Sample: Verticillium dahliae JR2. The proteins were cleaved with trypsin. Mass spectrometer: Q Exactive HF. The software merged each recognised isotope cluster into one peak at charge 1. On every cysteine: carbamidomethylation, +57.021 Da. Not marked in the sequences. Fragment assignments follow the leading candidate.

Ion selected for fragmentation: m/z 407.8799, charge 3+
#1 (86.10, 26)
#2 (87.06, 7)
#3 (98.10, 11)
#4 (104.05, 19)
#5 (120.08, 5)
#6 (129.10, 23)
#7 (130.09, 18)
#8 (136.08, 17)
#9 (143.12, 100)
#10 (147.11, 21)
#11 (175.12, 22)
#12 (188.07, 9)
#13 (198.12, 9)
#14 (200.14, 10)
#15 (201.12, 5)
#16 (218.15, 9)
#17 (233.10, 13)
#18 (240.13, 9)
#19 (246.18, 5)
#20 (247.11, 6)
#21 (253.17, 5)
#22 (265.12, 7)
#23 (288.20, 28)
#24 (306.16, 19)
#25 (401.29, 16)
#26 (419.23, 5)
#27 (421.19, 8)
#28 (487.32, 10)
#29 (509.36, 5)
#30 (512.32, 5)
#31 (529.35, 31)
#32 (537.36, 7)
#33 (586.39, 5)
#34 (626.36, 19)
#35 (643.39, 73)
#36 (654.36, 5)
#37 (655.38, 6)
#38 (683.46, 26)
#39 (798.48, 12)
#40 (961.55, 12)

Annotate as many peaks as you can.
y1 = 147.11, y2 = 218.15, y6 = 683.46, y7 = 798.48, y8 = 961.55, y1-H2O = 129.10, y1-NH3 = 130.09, y2-H2O = 200.14, y2-NH3 = 201.12, a2 = 233.10, imm L/I = 86.10, imm M = 104.05, imm Y = 136.08

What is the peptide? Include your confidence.
MEYDIRPVAK [high, 99%]

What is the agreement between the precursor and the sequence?
Theory gives m/z 407.8814; the error is then -3.7 ppm.

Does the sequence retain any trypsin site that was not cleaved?
Count: 0.

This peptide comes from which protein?
ACT domain-containing protein (BJF96_g9901, A0A2J8DA83), residues 76 to 85.

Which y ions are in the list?
y1, y2, y6, y7 and y8.